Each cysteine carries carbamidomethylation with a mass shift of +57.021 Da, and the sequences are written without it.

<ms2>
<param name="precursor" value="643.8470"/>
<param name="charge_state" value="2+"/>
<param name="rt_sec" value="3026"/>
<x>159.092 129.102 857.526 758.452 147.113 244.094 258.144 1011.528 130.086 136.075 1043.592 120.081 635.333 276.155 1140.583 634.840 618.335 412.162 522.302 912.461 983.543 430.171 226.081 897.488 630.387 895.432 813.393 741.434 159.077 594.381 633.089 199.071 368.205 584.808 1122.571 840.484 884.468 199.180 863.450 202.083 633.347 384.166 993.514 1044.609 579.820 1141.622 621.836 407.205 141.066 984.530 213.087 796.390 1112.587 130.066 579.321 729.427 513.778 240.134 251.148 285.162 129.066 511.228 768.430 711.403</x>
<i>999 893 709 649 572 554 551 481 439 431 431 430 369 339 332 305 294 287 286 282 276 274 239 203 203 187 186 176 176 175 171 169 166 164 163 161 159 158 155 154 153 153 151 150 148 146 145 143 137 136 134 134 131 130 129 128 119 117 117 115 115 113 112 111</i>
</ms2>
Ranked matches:
- ENWVQRVVEK: high
Elemental formula: C57H91N17O17
Monoisotopic mass: 1285.6779 Da
Share of listed intensity explained: 69%
Bonds covered: 9 of 9
Order taken from the database: none
Interpreted peaks: 147.113 = y1 +K | 276.155 = y2 +E | 630.387 = y5 +RVV | 758.452 = y6 +Q | 857.526 = y7 +V | 1043.592 = y8 +W | 522.302 = y8(2+) | 579.321 = y9(2+) +N | 244.094 = b2 +EN | 430.171 = b3 +W | 813.393 = b6 +VQR | 407.205 = b6(2+) | 912.461 = b7 +V | 1011.528 = b8 +V | 1140.583 = b9 +E | 129.102 = y1-18 | 130.086 = y1-17 | 258.144 = y2-18 | 741.434 = y6-17 | 840.484 = y7-17 | 226.081 = b2-18 | 412.162 = b3-18 | 511.228 = b4-18 | 895.432 = b7-17 | 993.514 = b8-18 | 1122.571 = b9-18 | 884.468 = a7 | 983.543 = a8 | 1112.587 = a9 | 634.840 = prec-18(2+) | 635.333 = prec-17(2+) | 159.092 = immonium W | 579.820 = y9(2+)+i

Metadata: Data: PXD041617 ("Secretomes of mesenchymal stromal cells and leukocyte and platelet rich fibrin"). Sampled organism(s): Homo sapiens. Recorded for this sample: material: L-PRF conditioned medium; extract: conditioned medium, 3 kDa ultrafiltration. Cleaved with trypsin. Which instrument and fragmentation? LTQ Orbitrap Elite and HCD.